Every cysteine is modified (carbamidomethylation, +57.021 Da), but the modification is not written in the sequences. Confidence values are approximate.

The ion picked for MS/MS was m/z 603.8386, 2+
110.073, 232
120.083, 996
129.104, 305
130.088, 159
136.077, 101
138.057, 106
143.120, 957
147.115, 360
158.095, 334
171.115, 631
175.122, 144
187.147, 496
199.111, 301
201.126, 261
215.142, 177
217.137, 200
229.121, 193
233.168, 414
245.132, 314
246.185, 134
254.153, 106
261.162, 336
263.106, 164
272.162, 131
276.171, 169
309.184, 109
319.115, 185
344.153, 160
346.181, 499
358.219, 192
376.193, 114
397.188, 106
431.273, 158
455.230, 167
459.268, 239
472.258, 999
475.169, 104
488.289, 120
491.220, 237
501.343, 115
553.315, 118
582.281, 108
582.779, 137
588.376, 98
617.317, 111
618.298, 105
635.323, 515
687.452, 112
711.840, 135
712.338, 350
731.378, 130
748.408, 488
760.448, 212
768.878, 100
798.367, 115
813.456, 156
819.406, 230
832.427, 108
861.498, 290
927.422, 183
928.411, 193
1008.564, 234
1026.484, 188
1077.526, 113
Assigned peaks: 147.115: y1+; 261.162: y2+; 472.258: y4+; 635.323: y5+; 748.408: y6+; 861.498: y7+; 1008.564: y8+; 553.315: y9++; 199.111: b2+; 346.181: b3+; 459.268: b4+; 129.104: y1-H2O+; 130.088: y1-NH3+; 455.230: y4-NH3+; 618.298: y5-NH3+; 731.378: y6-NH3+; 171.115: a2+; 431.273: a4+; 217.137: internal PF-CO; 245.132: internal PF; 358.219: internal PFI; 120.083: immonium F; 136.077: immonium Y
Top candidate: TPFIIYPNNK
Posterior probability: 0.99
Modified residues: none; Chemical formula: C58H87N13O15; Monoisotopic mass: 1205.6445 Da; Precursor error: +15.1 ppm; Share of listed intensity explained: 50%; Backbone bonds with an ion: 8 of 9; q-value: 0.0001; Measured neutral mass: 1205.663 Da; Stretches of unproven order: P7-N8

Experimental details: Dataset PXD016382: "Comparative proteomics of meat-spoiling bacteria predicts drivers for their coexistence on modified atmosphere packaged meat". Recorded for this sample: material: bacterial cells; medium: meat simulation medium; time: exponential growth phase. Protein cleavage by trypsin. The instrument in this experiment was Q Exactive HF-X; ions were fragmented by HCD.